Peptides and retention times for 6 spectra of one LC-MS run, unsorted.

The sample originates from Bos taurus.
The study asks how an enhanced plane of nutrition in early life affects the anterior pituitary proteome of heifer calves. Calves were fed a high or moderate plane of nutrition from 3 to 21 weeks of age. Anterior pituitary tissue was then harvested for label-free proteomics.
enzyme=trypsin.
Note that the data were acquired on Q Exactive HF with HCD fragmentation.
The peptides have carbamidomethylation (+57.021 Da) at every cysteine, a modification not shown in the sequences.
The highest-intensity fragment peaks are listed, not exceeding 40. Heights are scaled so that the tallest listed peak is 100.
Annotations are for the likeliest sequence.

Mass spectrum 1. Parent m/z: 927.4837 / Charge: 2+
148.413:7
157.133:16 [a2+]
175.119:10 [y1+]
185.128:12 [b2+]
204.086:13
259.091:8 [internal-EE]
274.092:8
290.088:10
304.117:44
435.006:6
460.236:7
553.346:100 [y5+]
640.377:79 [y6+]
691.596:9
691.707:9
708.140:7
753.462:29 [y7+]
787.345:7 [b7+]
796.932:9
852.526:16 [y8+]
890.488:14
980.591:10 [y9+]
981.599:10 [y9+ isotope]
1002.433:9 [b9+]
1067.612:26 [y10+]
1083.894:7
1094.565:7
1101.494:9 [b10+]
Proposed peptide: ALEESEQSQVISPPLAR, 99%
RT: 49.5 min

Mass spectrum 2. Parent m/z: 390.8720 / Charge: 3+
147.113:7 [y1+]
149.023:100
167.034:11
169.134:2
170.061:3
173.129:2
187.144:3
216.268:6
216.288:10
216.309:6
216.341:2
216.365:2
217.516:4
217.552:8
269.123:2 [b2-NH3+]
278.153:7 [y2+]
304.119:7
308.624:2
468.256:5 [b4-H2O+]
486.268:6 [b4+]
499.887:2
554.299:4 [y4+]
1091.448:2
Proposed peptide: ERLSMYLMK, 99%
RT: 44.4 min

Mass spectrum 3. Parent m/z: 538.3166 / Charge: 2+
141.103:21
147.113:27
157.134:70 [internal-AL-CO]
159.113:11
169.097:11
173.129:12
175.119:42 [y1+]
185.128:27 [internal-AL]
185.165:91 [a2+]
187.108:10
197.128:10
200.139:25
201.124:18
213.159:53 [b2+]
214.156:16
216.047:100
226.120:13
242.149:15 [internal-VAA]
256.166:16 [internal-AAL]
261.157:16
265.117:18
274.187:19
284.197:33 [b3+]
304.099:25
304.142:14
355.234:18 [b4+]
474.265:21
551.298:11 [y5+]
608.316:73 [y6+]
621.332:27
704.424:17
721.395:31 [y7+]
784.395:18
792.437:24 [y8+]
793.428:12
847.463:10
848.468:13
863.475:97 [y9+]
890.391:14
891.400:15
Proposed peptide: LVAALGAYAAR, 99%
RT: 45.4 min

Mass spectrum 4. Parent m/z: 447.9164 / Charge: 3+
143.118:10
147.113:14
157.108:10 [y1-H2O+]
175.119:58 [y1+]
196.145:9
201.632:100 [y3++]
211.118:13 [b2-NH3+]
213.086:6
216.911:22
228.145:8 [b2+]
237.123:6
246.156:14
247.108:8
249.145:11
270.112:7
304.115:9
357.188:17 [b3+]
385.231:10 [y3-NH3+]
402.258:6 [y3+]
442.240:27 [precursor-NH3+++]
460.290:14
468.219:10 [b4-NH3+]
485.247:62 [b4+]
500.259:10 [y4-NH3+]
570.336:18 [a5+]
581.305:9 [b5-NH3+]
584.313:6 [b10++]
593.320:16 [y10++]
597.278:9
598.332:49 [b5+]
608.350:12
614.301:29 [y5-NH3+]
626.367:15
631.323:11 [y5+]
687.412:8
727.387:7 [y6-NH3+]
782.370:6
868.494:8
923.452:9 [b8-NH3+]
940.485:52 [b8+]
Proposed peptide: RAEQLLNDARR, 99%
RT: 15.9 min

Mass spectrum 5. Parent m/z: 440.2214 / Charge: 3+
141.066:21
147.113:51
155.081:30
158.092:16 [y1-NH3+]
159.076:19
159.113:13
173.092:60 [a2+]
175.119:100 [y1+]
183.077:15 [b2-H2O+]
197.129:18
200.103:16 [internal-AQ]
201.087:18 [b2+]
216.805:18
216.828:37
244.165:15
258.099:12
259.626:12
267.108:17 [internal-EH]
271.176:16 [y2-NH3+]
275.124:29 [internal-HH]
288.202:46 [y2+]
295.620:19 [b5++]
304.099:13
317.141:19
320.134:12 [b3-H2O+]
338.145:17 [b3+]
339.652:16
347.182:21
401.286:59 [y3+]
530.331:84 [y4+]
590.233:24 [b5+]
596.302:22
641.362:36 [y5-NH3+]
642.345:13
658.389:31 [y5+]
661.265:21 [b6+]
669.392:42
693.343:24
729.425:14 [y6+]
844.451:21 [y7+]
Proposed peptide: AEHHDAQEILR, 99%
RT: 15.9 min

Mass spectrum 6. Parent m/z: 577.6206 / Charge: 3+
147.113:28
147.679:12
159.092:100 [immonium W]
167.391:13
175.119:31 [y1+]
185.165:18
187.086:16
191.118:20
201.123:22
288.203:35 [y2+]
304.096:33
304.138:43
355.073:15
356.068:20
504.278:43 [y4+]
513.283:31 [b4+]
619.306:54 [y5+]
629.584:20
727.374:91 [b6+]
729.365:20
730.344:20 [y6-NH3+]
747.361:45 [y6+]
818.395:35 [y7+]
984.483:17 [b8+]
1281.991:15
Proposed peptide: RLDQVDWAQDSELR, 99%
RT: 47.3 min